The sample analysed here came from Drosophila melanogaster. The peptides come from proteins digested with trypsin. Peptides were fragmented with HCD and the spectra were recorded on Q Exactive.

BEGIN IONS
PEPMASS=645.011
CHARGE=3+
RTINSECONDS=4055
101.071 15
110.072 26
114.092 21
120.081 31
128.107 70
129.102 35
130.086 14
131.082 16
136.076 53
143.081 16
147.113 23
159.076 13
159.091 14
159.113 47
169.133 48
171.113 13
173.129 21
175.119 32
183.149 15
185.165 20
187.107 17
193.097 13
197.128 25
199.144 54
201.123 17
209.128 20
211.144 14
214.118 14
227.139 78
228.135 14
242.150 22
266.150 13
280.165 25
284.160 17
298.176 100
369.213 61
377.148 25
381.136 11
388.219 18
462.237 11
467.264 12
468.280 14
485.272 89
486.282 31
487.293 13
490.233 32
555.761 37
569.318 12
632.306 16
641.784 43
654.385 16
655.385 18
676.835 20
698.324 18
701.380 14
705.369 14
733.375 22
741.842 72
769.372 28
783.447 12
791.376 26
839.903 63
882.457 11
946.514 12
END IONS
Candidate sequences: {"[+42.0106]-LAAAVLGGVEQIHM[+15.9949]PPGSK": "85%"}
Mods: acetylation on the N-terminus and oxidation on M14
Chemical formula: C85H141N23O26S
Intensity explained: 48%
Cleavages seen: 11 of 18
From protein: rRNA 2'-O-methyltransferase fibrillarin (Fib, Q9W1V3)
Position in protein: 169-187
Taxon: Drosophila melanogaster
Order not shown by the fragments: L1-A2, G7-Q11, P16-S18
Peak labels: y1 at 147.113, y4 at 388.219, y5 at 485.272, y6 at 632.306, y7 at 769.372, y8 at 882.457, y13^2 at 676.835, y14^2 at 733.375, b2 at 227.139, b3 at 298.176, b4 at 369.213, b5 at 468.280, y1-H2O at 129.102, y1-NH3 at 130.086, y5-H2O at 467.264, y7-CH4SO at 705.369, y9-CH4SO at 946.514, y14-CH4SO^2 at 701.380, b2-H2O at 209.128, b3-H2O at 280.165, a1 at 128.107, a2 at 199.144, internal AAA at 214.118, internal LGG at 228.135, internal AAV at 242.150, Imm-Q at 101.071, Imm-H at 110.072